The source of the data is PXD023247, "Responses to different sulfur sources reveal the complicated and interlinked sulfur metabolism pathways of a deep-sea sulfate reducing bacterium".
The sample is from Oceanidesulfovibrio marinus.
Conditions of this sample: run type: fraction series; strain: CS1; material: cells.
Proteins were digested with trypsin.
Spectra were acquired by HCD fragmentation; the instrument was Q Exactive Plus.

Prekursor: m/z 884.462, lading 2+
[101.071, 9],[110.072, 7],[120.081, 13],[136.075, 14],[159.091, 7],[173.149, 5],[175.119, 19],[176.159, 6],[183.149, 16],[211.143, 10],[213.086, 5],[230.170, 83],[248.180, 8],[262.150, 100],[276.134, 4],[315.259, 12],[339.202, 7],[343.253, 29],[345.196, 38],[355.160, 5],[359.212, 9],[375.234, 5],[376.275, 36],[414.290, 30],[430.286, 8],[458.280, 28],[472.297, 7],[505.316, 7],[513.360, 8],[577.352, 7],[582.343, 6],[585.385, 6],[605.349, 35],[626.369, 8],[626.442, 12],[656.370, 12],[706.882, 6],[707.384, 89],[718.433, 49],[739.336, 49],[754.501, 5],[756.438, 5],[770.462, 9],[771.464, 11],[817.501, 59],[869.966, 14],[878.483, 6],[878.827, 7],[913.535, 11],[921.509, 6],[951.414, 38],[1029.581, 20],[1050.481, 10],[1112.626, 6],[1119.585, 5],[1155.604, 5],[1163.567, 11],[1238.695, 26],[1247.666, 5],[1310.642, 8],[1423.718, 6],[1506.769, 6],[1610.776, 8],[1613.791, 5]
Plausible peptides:
  (tmt)-DLFLVPDFGASDSR (prob. 99%)
Modifications: a TMT 6/10/11-plex tag on the N-terminus
Formula: C77[13C]4H123N18[15N]O25
Intensity explained: 54%
Bond coverage: 8 of 13
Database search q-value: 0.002
What each peak is: F immonium 120.08 | y1 175.12 | internal-PD 213.09 | intact tag 230.17 | y2 262.15 | internal-FGA 276.13 | b1 345.20 | a2 430.29 | b2 458.28 | a3 577.35 | b3 605.35 | b4 718.43 | y7 739.34 | b5 817.50 | y9 951.41 | b7 1029.58 | y10 1050.48 | y11 1163.57 | y12 1310.64 | y13 1423.72 | b12 1506.77